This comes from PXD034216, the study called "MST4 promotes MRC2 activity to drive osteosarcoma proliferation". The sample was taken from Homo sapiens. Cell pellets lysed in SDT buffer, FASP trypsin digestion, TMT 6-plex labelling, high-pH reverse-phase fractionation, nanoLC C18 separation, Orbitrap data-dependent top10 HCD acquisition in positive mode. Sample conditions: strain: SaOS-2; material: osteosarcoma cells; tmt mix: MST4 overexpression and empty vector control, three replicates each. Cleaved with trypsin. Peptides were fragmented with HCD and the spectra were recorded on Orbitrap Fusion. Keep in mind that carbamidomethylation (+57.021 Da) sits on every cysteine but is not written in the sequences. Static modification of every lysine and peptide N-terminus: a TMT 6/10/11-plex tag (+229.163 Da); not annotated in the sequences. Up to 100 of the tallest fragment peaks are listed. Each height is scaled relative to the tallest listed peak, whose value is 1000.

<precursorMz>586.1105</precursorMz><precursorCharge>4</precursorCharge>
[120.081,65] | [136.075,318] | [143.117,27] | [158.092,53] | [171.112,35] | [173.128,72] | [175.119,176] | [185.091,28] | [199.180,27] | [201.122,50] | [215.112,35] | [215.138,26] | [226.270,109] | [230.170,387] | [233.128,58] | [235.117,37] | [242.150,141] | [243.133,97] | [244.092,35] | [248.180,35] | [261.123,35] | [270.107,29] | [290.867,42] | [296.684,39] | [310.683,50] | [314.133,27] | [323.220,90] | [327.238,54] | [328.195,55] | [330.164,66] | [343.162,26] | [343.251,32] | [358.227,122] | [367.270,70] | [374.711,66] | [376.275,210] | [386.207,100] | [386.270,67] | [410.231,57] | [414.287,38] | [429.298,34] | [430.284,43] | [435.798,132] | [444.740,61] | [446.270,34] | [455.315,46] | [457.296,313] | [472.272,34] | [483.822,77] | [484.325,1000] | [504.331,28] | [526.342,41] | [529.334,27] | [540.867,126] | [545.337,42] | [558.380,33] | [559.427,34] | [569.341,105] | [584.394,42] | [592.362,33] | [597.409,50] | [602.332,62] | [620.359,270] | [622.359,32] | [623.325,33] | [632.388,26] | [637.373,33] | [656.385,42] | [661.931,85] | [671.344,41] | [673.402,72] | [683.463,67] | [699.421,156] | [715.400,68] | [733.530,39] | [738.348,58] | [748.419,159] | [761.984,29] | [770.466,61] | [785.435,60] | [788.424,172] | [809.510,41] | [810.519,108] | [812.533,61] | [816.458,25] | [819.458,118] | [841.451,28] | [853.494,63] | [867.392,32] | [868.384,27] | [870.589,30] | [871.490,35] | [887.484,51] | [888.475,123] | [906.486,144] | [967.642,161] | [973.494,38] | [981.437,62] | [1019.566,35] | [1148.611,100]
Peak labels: 376.275 y1, 733.530 y2, 367.270 y2++, 870.589 y3, 435.798 y3++, 290.867 y3+++, 967.642 y4, 484.325 y4++, 323.220 y4+++, 540.867 y5++, 597.409 y6++, 661.931 y7++, 761.984 y9++, 358.227 b1, 457.296 b2, 620.359 b3, 748.419 b4, 819.458 b5, 906.486 b6, 1019.566 b7, 1148.611 b8, 888.475 b6-H2O, 429.298 a2, 592.362 a3, 173.128 internal SL-CO, 201.122 internal SL, 215.138 internal LE-CO, 235.117 internal PH, 243.133 internal LE, 330.164 internal SLE, 136.075 Y immonium, 230.170 cleaved tag
Sequences that fit: {"QVYQASLELIPHKK": "99%"}
Theoretical neutral mass: 2340.4138 Da
Precursor error: -0.4 ppm
Matched intensity: 55%
Bond coverage: 13 of 13
Protein match: Crooked neck-like protein 1 (CRNKL1, Q9BZJ0)
Measured neutral mass: 2340.413 Da